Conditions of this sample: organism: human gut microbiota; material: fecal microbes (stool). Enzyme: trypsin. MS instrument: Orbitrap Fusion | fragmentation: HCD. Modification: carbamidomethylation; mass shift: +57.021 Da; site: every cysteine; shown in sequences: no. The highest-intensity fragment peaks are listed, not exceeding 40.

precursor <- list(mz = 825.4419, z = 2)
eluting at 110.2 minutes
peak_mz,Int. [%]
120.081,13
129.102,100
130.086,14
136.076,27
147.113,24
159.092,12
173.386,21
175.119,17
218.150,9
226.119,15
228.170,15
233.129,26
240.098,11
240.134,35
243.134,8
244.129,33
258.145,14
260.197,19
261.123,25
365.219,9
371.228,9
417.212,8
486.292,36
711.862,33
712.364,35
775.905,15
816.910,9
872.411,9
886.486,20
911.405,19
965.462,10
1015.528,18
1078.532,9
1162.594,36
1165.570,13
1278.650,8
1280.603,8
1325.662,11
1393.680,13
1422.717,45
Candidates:
* VKPYFESAIEPELK (prob. 99%)
Modified residues: none; Molecular formula: C78H120N16O23; Monoisotopic mass: 1648.8712 Da; Cleavages seen: 9 of 13; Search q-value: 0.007; Neutral mass: 1648.869 Da; Residues whose order the peaks leave open: S7-E10, P11-E12
Peak identities: [(120.081, "immonium F"), (129.102, "y1-H2O"), (130.086, "y1-NH3"), (136.076, "immonium Y"), (147.113, "y1"), (228.170, "b2"), (233.129, "int PY-CO"), (243.134, "int IE"), (260.197, "y2"), (261.123, "int PY"), (371.228, "y3-H2O"), (417.212, "b7-H2O++"), (486.292, "y4"), (711.862, "y12++"), (712.364, "y12++ M+1"), (775.905, "y13++"), (886.486, "y8"), (1015.528, "y9"), (1162.594, "y10"), (1325.662, "y11"), (1422.717, "y12")]